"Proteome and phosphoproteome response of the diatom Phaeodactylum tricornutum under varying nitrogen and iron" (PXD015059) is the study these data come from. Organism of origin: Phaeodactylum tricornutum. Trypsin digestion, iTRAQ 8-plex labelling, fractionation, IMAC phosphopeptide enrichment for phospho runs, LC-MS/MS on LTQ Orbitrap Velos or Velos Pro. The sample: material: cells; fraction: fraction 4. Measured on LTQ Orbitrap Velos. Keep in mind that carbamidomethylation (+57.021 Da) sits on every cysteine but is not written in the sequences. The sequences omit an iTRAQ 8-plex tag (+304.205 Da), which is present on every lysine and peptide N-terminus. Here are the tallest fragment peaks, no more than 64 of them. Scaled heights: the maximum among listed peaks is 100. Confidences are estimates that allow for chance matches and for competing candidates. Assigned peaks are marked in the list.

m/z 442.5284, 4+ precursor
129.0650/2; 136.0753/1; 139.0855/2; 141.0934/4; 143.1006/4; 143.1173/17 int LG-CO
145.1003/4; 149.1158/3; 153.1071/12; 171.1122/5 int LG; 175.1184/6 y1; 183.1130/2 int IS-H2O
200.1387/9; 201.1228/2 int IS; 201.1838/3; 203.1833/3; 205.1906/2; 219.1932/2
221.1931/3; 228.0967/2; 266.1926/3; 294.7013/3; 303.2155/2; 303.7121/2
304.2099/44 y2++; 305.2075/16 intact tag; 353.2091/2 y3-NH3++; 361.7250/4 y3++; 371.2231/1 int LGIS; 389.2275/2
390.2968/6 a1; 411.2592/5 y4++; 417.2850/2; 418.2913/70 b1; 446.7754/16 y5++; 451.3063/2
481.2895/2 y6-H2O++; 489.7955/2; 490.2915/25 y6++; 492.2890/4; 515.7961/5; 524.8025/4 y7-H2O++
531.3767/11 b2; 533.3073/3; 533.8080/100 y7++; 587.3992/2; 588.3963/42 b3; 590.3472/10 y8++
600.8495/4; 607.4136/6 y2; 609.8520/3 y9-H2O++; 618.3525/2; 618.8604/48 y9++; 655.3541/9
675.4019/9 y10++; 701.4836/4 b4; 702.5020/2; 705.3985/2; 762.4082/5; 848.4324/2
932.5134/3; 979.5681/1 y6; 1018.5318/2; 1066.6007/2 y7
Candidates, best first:
* ILGISSAVDKR (high)
Mass error: -1.7 ppm | Intensity explained: 79% | Neutral mass: 1766.084 Da